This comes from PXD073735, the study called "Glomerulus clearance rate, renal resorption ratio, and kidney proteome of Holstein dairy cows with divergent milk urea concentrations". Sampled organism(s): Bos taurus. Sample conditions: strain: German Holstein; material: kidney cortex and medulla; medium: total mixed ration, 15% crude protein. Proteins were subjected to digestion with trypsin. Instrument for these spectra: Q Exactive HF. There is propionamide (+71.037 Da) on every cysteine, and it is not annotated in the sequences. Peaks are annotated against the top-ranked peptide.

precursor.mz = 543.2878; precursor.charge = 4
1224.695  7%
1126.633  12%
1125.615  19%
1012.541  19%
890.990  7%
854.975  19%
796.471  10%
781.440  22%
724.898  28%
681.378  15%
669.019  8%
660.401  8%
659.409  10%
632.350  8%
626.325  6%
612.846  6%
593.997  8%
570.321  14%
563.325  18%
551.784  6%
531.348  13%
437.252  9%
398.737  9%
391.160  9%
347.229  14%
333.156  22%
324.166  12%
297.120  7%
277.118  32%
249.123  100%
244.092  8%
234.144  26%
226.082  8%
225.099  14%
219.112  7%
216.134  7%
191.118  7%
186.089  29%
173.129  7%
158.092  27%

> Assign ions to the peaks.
{"234.144": "y2 +SK", "347.229": "y3 +L", "531.348": "y5 +AL", "659.409": "y6 +Q", "796.471": "y7 +H", "398.737": "y7++", "1012.541": "y9 +SQ[+0.9840]", "1125.615": "y10 +I", "563.325": "y10++", "1224.695": "y11 +V", "612.846": "y11++", "681.378": "y12++ +H", "724.898": "y13++ +S", "781.440": "y14++ +L", "854.975": "y15++ +F", "570.321": "y15+++", "593.997": "y16+++ +A", "277.118": "b2 +FE", "391.160": "b3 +N", "216.134": "y2-H2O", "249.123": "a2", "158.092": "int. NA-CO", "186.089": "int. NA", "191.118": "int. AF-CO", "219.112": "int. AF", "225.099": "int. SH", "226.082": "int. EN-H2O", "244.092": "int. EN", "324.166": "int. SHV", "333.156": "int. NAF", "437.252": "int. LSHV"}

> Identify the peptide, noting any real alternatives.
  FENAFLSHVISQ[+0.9840]HQALLSK (highly likely, 95%)